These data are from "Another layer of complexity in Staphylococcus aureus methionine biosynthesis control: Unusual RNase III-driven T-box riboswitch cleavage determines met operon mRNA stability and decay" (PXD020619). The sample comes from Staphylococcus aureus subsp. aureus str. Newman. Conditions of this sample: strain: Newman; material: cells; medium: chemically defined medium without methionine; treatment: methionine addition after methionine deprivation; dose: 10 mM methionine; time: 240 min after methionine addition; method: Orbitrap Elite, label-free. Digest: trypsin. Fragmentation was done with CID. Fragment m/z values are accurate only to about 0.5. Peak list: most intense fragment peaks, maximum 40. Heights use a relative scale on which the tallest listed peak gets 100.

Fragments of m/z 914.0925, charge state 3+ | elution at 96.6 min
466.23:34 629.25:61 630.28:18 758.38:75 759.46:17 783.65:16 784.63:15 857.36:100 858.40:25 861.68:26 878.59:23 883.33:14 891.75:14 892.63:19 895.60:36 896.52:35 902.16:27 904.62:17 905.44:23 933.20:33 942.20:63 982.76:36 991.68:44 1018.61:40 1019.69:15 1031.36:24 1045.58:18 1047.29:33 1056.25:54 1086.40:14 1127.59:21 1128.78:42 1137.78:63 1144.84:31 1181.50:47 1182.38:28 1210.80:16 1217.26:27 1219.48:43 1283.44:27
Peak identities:
- y3+, 466.23
- y4+, 629.25
- y5+, 758.38
- y6+, 857.36
- y14++, 861.68
- y19++, 1127.59
- b8+, 905.44
- b10+, 1181.50
- b16++, 892.63
- b17++, 942.20
- b18++, 991.68
- b19++, 1056.25
- b20++, 1137.78
- b21++, 1219.48
- b16-H2O++, 883.33
- y4+ 13C, 630.28
- y5+ 13C, 759.46
- y6+ 13C, 858.40
- b10+ 13C, 1182.38
Top hit: RIDTNSFALYSGNDDNVVEYYQR selected as M+1
Confidence in the match: fair
Alternatives: RIDTNSFALYSGNDDNVVEYYER [speculative]